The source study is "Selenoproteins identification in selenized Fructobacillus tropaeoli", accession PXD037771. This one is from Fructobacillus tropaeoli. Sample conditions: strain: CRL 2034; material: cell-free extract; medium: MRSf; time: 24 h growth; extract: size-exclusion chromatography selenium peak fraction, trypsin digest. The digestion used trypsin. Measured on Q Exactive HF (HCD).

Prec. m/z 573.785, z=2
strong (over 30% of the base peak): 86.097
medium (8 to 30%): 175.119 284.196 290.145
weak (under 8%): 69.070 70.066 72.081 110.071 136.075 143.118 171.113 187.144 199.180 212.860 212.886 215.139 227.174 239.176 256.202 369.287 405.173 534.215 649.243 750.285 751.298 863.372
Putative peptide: LGILTDEDDR
ID confidence: 99%
Other possibilities: none found
PTMs: none; Elemental formula: C47H79N13O20; Calculated mass: 1145.5564 Da; Intensity explained: 89%; Cleavages seen: 8 of 9; Protein match: P-type Ca(2+) transporter (pacL, A0A3F3H4F5); Position in protein: 561-570; Taxon: Fructobacillus tropaeoli; Neutral mass: 1145.555 Da; Residues whose order the peaks leave open: L1-G2
Ion assignments:
175.119  y1
290.145  y2
405.173  y3
534.215  y4
649.243  y5
750.285  y6
863.372  y7
171.113  b2
284.196  b3
143.118  a2
256.202  a3
187.144  internal-LT-CO
199.180  internal-IL-CO
215.139  internal-LT
227.174  internal-IL
86.097  Imm-L/I